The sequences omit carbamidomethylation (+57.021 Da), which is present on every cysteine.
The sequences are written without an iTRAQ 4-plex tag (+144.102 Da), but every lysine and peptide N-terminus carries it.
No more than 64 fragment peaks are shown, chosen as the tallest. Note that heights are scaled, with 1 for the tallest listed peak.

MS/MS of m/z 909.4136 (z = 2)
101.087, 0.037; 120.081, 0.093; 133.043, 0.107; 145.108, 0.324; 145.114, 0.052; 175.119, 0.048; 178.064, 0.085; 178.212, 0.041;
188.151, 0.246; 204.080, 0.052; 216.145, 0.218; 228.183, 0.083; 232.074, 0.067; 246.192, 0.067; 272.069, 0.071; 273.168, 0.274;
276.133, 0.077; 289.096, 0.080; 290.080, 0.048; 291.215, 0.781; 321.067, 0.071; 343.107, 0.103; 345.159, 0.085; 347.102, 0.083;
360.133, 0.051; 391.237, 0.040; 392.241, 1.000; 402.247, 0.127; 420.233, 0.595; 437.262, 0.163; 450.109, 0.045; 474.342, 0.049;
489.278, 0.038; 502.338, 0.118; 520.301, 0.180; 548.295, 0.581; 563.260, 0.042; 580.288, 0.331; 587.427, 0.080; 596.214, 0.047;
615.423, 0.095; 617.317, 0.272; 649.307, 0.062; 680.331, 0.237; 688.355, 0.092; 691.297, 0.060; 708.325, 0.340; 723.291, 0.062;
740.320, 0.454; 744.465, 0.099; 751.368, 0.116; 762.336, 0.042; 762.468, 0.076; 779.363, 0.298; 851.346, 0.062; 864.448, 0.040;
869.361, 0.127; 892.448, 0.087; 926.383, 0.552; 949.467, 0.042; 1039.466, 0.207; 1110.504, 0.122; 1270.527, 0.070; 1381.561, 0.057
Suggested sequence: AGFQCALGECCEK (99%)
Chemical formula: C69[13C]6H120N20[15N]2O24S3
Calculated mass: 1816.8150 Da
Backbone bonds with an ion: 11 of 12
Source protein: Disintegrin and metalloproteinase domain-containing protein 28 (Adam28, Q9JLN6)
Precursor neutral mass: 1816.813 Da
Order not fixed by the main ion series: C11-E12
Identified fragments:
120.08 → Imm-F
133.04 → Imm-C(cam)
145.11 → cleaved tag
188.15 → a1
204.08 → internal-CA-CO
216.15 → b1
232.07 → internal-CA
272.07 → internal-EC-H2O
273.17 → b2
276.13 → internal-FQ
289.10 → internal-QC
290.08 → internal-EC
291.22 → y1
321.07 → internal-CC
345.16 → internal-CAL
347.10 → internal-GEC
360.13 → internal-QCA
392.24 → a3
402.25 → y2-H2O
420.23 → b3
450.11 → internal-ECC
520.30 → a4
548.30 → b4
563.26 → y3-NH3
580.29 → y3
680.33 → a5
691.30 → b5-NH3
708.33 → b5
723.29 → y4-NH3
740.32 → y4
751.37 → a6
762.34 → b6-NH3
779.36 → b6
851.35 → y5-H2O
864.45 → a7
869.36 → y5
892.45 → b7
926.38 → y6
949.47 → b8
1039.47 → y7
1110.50 → y8
1270.53 → y9

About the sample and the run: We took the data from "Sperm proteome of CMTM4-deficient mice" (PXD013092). The sample is from Mus musculus. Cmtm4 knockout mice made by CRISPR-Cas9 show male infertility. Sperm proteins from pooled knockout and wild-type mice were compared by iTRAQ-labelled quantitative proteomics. Recorded for this sample: material: sperm; itraq mix: Cmtm4 knockout and wild type. The sample was digested using trypsin. Instrument of acquisition: Q Exactive.